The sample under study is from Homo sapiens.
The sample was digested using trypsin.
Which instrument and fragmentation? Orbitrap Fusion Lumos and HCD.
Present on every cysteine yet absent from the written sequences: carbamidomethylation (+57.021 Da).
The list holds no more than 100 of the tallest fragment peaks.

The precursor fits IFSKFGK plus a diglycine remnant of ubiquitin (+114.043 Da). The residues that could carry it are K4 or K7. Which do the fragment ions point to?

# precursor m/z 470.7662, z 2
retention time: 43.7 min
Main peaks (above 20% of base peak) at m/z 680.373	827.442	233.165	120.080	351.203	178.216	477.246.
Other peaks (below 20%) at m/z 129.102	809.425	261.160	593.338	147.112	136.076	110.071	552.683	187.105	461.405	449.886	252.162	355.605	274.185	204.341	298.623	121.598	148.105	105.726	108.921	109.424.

The site is K4: IFSK[+114.0429]FGK. Localization to K4 is in line with y1 at 147.112 and y3 at 351.203; localization to K7 is not.

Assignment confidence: confident, 99%
Peaks accounted for: 680.373 = y5; 827.442 = y6; 233.165 = a2; 120.080 = immonium F; 351.203 = y3; 477.246 = internal FSK[+114.0429]; 129.102 = y1-H2O; 809.425 = y6-H2O; 261.160 = b2; 593.338 = y4; 147.112 = y1; 187.105 = y2-NH3